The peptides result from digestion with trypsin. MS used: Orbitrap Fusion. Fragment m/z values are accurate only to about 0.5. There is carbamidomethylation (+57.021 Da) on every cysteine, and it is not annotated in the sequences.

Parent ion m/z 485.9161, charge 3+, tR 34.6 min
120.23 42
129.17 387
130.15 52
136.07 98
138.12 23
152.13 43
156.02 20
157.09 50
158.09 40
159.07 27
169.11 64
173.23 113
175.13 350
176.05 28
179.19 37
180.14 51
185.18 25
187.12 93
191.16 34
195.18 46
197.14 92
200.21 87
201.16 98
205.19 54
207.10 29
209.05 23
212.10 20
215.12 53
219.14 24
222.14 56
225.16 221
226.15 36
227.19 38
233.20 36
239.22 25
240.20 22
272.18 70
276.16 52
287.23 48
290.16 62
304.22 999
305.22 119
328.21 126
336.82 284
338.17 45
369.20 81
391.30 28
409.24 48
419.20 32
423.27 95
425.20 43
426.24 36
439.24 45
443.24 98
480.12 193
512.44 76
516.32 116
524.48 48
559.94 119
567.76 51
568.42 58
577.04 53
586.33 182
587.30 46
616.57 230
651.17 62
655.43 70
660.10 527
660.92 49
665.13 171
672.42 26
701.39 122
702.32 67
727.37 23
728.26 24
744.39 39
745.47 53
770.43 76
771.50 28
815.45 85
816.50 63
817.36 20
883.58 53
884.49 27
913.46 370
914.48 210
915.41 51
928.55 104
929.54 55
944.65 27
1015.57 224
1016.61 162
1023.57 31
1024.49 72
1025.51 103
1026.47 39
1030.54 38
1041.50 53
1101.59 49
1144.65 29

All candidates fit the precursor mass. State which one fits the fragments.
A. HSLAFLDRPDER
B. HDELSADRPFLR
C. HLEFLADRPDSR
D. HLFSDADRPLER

Chosen: A (HSLAFLDRPDER).

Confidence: 0.99
Annotation: F immonium (120.23), y1 (175.13), a2 (197.14), b2-H2O (207.10), b2 (225.16), y2 (304.22), y5^2+ (336.82), b3 (338.17), b4-H2O (391.30), b4 (409.24), y3 (419.20), precursor-H2O^3+ (480.12), y4 (516.32), y8^2+ (524.48), y9^2+ (559.94), y10^2+ (616.57), y11^2+ (660.10), y5 (672.42)